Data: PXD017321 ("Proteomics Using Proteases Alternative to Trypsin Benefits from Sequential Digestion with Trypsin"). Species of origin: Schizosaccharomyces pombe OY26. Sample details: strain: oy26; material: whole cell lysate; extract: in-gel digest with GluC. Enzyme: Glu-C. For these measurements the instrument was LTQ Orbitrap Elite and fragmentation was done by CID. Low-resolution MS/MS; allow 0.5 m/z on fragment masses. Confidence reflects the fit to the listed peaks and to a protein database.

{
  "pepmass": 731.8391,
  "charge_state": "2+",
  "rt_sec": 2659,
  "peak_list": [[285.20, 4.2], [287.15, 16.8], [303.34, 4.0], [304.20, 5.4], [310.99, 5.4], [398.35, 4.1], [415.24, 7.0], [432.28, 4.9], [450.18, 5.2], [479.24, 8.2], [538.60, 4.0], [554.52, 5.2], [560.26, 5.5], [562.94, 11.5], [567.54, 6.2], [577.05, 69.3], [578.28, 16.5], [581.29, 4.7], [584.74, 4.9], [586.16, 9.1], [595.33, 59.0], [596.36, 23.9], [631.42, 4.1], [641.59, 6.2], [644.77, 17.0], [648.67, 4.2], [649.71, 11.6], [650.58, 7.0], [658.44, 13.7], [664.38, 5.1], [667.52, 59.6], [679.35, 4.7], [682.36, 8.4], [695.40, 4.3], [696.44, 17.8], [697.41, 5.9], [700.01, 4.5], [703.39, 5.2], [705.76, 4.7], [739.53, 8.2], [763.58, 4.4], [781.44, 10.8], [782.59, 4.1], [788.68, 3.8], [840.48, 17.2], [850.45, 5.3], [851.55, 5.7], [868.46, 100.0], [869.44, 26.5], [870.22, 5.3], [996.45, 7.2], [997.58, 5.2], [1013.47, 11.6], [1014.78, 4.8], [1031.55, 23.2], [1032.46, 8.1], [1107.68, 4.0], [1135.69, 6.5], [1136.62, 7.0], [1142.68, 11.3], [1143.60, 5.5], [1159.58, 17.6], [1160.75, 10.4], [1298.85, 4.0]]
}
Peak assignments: 781.44 y6; 868.46 y7 +S; 1031.55 y8 +Y; 1159.58 y9 +Q; 304.20 b2 +FR; 432.28 b3 +Q; 682.36 b5 +YS; 739.53 b6 +G; 996.45 b8 +EQ; 577.05 b9++ +R; 450.18 y3-NH3; 1013.47 y8-H2O; 287.15 b2-NH3; 415.24 b3-NH3; 664.38 b5-H2O; 1135.69 b9-NH3; 840.48 a7; 595.33 y4 or b4; 658.44 y10++ or b10++; 782.59 y6 isotope; 869.44 y7 isotope; 997.58 b8 isotope; 1032.46 y8 isotope; 1160.75 y9 isotope
Plausible peptides:
* FRQYSGEQRYE [secure, 99%]
Chemical formula: C64H91N19O21 | Error: -0.0 ppm | Intensity explained: 57% | Bonds covered: 7 of 10 | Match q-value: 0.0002 | Source protein: Uncharacterized protein C16H5.12c (SPBC16H5.12c, O42947) | Species: Schizosaccharomyces pombe | Precursor neutral mass: 1461.664 Da